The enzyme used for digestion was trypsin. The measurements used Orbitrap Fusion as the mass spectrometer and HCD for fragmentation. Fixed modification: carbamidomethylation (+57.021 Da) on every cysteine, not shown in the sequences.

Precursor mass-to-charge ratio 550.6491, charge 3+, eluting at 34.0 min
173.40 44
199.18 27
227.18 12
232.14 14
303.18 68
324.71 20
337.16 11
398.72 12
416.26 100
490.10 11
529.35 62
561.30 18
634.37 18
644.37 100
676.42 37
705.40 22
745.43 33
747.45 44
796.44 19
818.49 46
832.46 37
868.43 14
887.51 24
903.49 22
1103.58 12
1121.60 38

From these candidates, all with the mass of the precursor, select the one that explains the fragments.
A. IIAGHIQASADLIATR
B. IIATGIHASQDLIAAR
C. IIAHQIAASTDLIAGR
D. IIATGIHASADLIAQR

Candidate C, IIAHQIAASTDLIAGR.

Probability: 0.99
Labelled peaks:
| m/z | ion |
|---|---|
| 416.26 | y4+ |
| 644.37 | y6+ |
| 303.18 | y3+ |
| 529.35 | y5+ |
| 818.49 | b8+ |
| 747.45 | b7+ |
| 1121.60 | b11+ |
| 676.42 | b6+ |
| 832.46 | y8+ |
| 745.43 | y7+ |
| 199.18 | a2+ |
| 887.51 | b9-H2O+ |
| 903.49 | y9+ |
| 561.30 | b11++ |
| 232.14 | y2+ |
| 227.18 | b2+ |
| 1103.58 | b11-H2O+ |
| 337.16 | internal AHQ |